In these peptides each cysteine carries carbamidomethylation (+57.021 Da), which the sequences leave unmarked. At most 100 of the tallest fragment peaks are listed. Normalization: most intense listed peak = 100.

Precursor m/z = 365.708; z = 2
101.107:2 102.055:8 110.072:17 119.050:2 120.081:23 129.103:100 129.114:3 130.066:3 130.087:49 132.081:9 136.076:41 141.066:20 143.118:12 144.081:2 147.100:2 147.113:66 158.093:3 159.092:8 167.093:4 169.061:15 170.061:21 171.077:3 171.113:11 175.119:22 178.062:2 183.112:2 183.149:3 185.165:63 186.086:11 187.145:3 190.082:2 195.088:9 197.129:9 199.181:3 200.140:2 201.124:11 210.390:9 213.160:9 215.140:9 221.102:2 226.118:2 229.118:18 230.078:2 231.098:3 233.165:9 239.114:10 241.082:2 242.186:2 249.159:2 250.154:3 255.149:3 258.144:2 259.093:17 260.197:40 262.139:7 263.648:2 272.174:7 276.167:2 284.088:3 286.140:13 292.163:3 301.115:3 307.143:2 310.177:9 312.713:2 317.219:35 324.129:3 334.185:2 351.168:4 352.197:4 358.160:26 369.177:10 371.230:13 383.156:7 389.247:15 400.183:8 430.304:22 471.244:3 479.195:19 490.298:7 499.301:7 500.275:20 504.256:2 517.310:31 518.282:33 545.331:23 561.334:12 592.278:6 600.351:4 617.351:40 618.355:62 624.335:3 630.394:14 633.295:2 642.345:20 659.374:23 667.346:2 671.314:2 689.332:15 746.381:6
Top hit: ANDLGIK
P(correct): 0.99
Chemical formula: C31H55N9O11
Matched intensity: 35%
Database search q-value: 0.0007
Measured neutral mass: 729.401 Da
Stretches of unproven order: none
Fragment matches: 129.103 y1-H2O, 147.113 y1, 130.087 y1-NH3, 260.197 y2, 317.219 y3, 545.331 y5, 659.374 y6, 430.304 y4, 642.345 y6-NH3, 169.061 b2-NH3, 286.140 internal DLG, 186.086 b2, 400.183 internal NDLG, 301.115 b3, 158.093 a2, 284.088 b3-NH3, 101.107 imm(K), 242.186 y2-H2O

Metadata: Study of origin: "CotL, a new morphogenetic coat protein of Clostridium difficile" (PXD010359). The analysed material came from Clostridioides difficile 630. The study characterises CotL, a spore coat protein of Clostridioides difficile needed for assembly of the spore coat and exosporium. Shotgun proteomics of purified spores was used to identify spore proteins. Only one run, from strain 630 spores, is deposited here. Experimental condition: strain: 630; material: spores; extract: total spore proteins, urea 8 M. Proteins were proteolysed with trypsin. Measured on Q Exactive HF (HCD).